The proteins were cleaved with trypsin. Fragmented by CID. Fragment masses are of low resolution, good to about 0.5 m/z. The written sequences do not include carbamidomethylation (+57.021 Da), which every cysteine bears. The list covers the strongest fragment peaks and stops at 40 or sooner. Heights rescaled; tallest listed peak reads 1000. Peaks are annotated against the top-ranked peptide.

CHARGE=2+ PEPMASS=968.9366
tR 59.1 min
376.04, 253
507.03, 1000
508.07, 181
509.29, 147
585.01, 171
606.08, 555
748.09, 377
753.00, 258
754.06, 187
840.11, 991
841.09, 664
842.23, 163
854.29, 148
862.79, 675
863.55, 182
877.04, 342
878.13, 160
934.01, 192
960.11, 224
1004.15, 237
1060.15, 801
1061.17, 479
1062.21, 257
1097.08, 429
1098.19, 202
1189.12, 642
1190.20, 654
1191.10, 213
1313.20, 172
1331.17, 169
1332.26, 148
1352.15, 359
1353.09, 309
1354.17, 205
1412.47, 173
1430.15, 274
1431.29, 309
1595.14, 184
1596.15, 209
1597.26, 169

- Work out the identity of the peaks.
  376.04: y3, 507.03: y4, 606.08: y5, 753.00: y6, 840.11: y7, 1060.15: y9, 1189.12: y10, 1352.15: y11, 862.79: y14 2+, 585.01: b5, 748.09: b6, 877.04: b7, 934.01: b8, 1097.08: b9, 1331.17: b11, 1430.15: b12, 1313.20: b11-H2O, 1412.47: b12-H2O, 508.07: y4 isotope, 841.09: y7 isotope, 878.13: b7 isotope, 1061.17: y9 isotope, 1098.19: b9 isotope, 1332.26: b11 isotope, 1353.09: y11 isotope

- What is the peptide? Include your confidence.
  LVEDQYEGYSFVMNDK [0.99]

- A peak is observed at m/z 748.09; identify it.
  The signal at m/z 748.09 corresponds to b6, namely the first 6 residues (LVEDQY), charge 1+.

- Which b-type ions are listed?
  b5, b6, b7, b8, b9, b11 and b12.

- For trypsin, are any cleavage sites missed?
  Zero.